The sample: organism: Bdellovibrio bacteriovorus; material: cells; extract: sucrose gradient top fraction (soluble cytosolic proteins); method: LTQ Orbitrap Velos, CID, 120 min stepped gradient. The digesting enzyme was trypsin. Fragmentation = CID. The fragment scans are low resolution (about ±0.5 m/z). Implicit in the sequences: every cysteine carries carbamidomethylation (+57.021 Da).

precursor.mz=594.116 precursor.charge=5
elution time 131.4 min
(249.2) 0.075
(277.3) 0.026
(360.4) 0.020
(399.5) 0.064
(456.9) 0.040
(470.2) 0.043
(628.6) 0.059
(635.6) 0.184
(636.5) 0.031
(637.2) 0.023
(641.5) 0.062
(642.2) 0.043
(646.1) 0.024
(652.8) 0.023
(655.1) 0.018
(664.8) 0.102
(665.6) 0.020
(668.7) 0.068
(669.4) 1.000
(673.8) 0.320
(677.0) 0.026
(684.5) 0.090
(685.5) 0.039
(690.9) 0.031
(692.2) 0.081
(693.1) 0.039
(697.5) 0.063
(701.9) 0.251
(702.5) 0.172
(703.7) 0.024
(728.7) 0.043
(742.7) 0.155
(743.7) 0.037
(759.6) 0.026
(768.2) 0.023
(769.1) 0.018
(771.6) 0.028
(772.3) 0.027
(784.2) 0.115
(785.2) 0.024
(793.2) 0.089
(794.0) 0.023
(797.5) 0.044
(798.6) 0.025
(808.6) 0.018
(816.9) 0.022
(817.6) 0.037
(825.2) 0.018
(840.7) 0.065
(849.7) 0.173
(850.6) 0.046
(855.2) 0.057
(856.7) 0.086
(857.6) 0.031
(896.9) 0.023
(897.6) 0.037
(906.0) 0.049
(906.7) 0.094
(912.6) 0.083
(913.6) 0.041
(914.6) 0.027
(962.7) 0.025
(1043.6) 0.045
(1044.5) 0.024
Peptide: YLQLHEIDKDPMTLIIMDIDFFKK
Assignment confidence: 99%
Runners-up: none
Calculated mass: 2965.5333 Da; Intensity explained: 30%; Neutral mass: 2965.544 Da; Residues the ladder does not order: Y1-L2, Q3-D10, P11-T13, D20-K24
What each peak is:
a2	249.2
b2	277.3
y10++	635.6
y5	684.5
y5 M+1	685.5
y11++	692.2
y12++ or b12++	742.7
b13-H2O++ or b6	784.2
b13++	793.2
y6	797.5
y6 M+1	798.6
b14++	849.7
y14++	856.7
y7	912.6
y7 M+1	913.6
b16++	962.7
y8	1043.6
y8 M+1	1044.5